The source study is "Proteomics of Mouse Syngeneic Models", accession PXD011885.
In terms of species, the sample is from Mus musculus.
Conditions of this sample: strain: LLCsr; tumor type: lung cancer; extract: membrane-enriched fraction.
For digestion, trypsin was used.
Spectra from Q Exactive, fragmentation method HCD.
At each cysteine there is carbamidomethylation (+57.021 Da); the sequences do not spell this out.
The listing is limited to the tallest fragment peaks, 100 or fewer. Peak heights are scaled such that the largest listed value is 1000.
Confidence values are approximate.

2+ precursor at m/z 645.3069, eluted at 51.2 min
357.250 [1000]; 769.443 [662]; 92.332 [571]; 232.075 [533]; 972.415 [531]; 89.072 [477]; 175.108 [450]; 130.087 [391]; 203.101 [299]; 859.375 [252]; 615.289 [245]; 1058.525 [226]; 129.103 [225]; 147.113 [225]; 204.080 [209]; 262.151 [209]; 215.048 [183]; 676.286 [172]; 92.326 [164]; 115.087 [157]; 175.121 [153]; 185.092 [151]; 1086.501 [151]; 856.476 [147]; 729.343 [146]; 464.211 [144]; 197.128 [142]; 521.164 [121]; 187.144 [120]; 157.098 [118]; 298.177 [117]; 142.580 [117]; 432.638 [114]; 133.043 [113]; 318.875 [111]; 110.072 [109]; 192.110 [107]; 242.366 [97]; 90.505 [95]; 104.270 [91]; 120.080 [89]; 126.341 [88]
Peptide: ACDSSPESVPLK
Chance of being right: 0.90
Elemental formula: C53H88N14O21S
Theoretical neutral mass: 1288.5969 Da
Explained intensity: 39%
Backbone bonds with an ion: 5 of 11
Order taken from the database: A1-C2, D3-S4, P6-V9, P10-L11
Fragment matches: y1-H2O (129.103), y1-NH3 (130.087), C(cam) immonium (133.043), y1 (147.113), a2 (204.080), b2 (232.075), y3 (357.250), b5 (521.164), y7 (769.443), y8 (856.476), y10 (1058.525)